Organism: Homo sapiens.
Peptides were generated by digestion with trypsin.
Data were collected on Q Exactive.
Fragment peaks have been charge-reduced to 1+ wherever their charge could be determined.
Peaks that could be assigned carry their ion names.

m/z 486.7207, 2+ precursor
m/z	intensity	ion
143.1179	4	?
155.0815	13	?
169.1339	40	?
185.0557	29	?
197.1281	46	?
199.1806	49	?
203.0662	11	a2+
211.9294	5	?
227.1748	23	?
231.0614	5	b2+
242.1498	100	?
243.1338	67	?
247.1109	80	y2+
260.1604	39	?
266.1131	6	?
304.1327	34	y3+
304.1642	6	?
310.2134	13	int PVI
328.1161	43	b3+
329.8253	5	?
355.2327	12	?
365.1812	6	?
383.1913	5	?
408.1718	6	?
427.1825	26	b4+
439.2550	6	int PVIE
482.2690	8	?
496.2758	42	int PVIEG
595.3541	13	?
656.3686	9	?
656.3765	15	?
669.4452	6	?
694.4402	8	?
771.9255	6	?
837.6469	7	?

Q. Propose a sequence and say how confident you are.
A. DDPVIEGPM
Chance of being right: 98%

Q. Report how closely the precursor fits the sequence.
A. Compared with the calculated m/z (486.7208), the error amounts to -0.2 ppm.

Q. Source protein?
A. Serine/threonine-protein kinase/endoribonuclease IRE2 (ERN2, Q76MJ5), residues 66 to 74.